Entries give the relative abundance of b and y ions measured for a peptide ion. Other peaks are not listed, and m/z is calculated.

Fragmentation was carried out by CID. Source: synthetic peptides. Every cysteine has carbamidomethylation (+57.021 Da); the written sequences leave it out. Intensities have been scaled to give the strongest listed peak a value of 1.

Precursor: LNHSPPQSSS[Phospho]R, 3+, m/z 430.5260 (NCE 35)
226.616 (0.10) "b4++";
228.134 (0.10) "b2+";
258.594 (0.05) "y4++";
275.143 (0.22) "b5++";
322.624 (0.15) "y5++";
323.669 (0.61) "b6++";
342.117 (0.12) "y2+";
365.193 (0.17) "b3+";
371.150 (0.73) "y6++";
387.698 (1.00) "b7++";
419.676 (0.85) "y7++";
452.225 (0.22) "b4+";
463.192 (0.20) "y8++";
516.181 (0.90) "y4+";
531.722 (0.29) "y9++";
549.278 (0.15) "b5+";
588.743 (0.24) "y10++";
644.240 (0.10) "y5+";
646.331 (0.07) "b6+";
741.293 (0.12) "y6+";
774.389 (0.02) "b7+"

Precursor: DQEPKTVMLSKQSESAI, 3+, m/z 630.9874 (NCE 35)
203.139 (0.01) "y2+";
244.093 (0.01) "b2+";
290.171 (0.02) "y3+";
373.135 (0.01) "b3+";
419.214 (0.02) "y4+";
465.223 (0.02) "b8++";
481.761 (0.02) "y9++";
506.246 (0.02) "y5+";
521.766 (0.04) "b9++";
547.282 (0.01) "y10++";
565.282 (0.09) "b10++";
598.283 (0.03) "b5+";
693.358 (0.04) "b12++";
736.874 (0.10) "b13++";
759.913 (0.03) "y14++";
762.399 (0.02) "y7+";
798.399 (0.02) "b7+";
801.396 (0.22) "b14++";
824.435 (0.02) "y15++";
844.912 (0.19) "b15++";
849.431 (0.04) "y8+";
880.430 (1.00) "b16++";
929.440 (0.03) "b8+";
1042.524 (0.02) "b9+";
1129.556 (0.02) "b10+"

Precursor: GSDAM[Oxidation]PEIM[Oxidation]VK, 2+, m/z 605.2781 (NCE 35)
260.088 (0.02) "b3+";
331.125 (0.05) "b4+";
393.217 (0.10) "y3+";
440.219 (0.04) "y7++";
475.738 (0.04) "y8++";
478.160 (0.43) "b5+";
506.301 (0.03) "y4+";
533.251 (0.05) "y9++";
704.256 (0.02) "b7+";
732.396 (1.00) "y6+";
817.340 (0.07) "b8+";
879.431 (0.17) "y7+";
950.469 (0.02) "y8+";
964.375 (0.02) "b9+";
1063.443 (0.04) "b10+"